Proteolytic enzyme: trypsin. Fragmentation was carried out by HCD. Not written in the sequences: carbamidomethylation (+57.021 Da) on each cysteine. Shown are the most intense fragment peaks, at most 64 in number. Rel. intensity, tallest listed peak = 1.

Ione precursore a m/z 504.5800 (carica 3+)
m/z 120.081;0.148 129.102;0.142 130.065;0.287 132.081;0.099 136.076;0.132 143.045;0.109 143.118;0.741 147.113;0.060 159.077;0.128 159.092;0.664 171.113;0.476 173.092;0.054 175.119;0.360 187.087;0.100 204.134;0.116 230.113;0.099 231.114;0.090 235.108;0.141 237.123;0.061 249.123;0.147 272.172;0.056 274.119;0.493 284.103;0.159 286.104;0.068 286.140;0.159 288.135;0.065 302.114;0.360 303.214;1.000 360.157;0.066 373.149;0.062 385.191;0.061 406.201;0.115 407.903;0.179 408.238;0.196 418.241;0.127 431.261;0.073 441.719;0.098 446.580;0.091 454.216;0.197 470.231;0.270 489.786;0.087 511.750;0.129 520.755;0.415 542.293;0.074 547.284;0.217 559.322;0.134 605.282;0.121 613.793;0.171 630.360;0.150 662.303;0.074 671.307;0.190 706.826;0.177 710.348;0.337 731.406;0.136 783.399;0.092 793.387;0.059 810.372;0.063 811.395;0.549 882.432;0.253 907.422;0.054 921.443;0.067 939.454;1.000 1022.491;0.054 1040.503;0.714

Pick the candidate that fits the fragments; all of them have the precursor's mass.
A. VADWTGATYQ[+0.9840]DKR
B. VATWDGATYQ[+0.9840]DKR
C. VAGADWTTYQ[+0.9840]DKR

Pick A, VADWTGATYQ[+0.9840]DKR. The counts of b and y ions that match are 18 for A, 14 for B and 10 for C.

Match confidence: 0.90
Peaks accounted for:
  175.12 y1+
  303.21 y2+
  418.24 y3+
  547.28 y4+
  710.35 y5+
  811.40 y6+
  406.20 y6++
  882.43 y7+
  441.72 y7++
  939.45 y8+
  470.23 y8++
  1040.50 y9+
  520.76 y9++
  613.79 y10++
  671.31 y11++
  706.83 y12++
  171.11 b2+
  286.14 b3+
  793.39 y6-H2O+
  921.44 y8-H2O+
  1022.49 y9-H2O+
  511.75 y9-H2O++
  605.28 y10-NH3++
  662.30 y11-H2O++
  143.12 a2+
  159.08 int. TG
  173.09 int. AT
  230.11 int. TGA
  274.12 int. DW-CO
  288.14 int. WT
  302.11 int. DW
  373.15 int. ADW
  136.08 immonium Y
  159.09 immonium W